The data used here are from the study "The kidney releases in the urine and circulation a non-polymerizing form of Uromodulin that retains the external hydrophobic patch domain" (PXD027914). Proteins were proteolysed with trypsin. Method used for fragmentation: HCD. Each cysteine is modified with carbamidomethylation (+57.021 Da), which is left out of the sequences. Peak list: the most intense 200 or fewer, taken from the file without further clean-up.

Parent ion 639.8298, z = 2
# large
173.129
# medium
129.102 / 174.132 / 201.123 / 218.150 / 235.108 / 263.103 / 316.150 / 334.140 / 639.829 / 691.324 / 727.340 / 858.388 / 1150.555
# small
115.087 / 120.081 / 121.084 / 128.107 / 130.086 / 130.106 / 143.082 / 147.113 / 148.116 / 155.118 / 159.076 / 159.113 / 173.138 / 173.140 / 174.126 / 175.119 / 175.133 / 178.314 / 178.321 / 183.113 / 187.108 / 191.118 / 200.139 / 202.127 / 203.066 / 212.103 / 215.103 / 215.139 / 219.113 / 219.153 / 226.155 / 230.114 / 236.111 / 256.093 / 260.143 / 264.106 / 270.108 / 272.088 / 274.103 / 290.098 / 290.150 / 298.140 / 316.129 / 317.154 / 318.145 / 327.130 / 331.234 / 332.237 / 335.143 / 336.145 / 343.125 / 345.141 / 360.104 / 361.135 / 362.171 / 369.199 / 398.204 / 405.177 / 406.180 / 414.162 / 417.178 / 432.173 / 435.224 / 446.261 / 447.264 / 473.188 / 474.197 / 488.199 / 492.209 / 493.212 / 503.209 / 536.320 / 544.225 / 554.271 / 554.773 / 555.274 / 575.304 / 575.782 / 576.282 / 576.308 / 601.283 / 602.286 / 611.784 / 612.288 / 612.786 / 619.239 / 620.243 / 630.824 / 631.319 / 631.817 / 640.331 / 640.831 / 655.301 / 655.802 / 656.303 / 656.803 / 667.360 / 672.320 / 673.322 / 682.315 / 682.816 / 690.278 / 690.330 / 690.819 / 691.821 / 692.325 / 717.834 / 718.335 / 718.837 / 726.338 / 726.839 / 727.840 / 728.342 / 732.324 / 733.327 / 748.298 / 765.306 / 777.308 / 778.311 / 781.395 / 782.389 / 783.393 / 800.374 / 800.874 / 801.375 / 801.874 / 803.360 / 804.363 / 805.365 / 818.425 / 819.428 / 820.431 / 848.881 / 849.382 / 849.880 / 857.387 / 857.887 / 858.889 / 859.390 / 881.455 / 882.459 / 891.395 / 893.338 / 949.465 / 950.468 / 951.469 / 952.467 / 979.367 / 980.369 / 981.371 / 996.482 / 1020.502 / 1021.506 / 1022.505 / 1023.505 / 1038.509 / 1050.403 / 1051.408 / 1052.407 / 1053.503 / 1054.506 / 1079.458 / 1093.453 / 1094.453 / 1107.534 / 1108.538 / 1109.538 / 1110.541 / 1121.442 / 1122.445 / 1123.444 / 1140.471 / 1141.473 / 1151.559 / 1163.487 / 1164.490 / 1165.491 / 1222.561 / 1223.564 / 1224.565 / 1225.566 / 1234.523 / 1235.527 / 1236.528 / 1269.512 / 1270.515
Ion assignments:
mz,ion
120.081,imm. F
121.084,imm. F isotope
175.119,y1
226.155,b2
298.140,b6-NH3++
398.204,b4
536.320,y4
575.782,y10++
576.282,y10++ isotope
630.824,prec-H2O++
639.829,prec++
640.331,prec++ isotope
640.831,prec++ 2nd isotope
667.360,y5
782.389,y6
783.393,y6 isotope
881.455,y7
882.459,y7 isotope
996.482,y8
1053.503,y9
1054.506,y9 isotope
1150.555,y10
1151.559,y10 isotope
Call: KPGDVDMTIFR (90%)
Modifications: none; Molecular formula: C56H91N15O17S; Calculated monoisotopic mass: 1277.6438 Da; Precursor error: +1.0 ppm; Matched intensity: 13%; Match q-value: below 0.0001; Observed mass: 1277.645 Da; Residues the ladder does not order: T8-F10
Apparently also in the isolation window: TVDFAASDSAMKDEDIAK, charge 3, m/z 638.63; its peaks: y1 147.113, b2 201.123, y2 218.150, b3 316.150, y3 331.234, y4 446.261, y5 575.304, y6 690.330, b7 692.325, y7 818.425, y8 949.465, y9 1020.502, y10 1107.534, y11 1222.561